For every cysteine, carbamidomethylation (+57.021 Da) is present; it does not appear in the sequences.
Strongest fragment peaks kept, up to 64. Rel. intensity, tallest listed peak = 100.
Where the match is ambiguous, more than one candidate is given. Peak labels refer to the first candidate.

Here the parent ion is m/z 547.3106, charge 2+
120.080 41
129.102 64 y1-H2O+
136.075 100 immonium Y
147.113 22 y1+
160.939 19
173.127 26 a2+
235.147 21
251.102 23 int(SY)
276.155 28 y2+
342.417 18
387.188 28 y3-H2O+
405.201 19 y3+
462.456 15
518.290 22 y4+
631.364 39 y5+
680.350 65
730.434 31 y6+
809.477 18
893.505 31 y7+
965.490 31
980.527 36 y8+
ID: ISYVLLEEK [confident]
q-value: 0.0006
Order taken from the database: none

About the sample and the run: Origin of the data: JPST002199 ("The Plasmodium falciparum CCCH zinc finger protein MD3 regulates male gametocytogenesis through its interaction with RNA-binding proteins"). The study asks how the CCCH zinc finger protein MD3 controls male gametocyte development in Plasmodium falciparum. Proximity labelling (BioID) of MD3 in gametocytes, followed by mass spectrometry of the biotinylated proteins, was used to map its interaction network. Sample details: organism: Plasmodium falciparum. Peptides were produced with trypsin as the protease. Fragmentation type: HCD.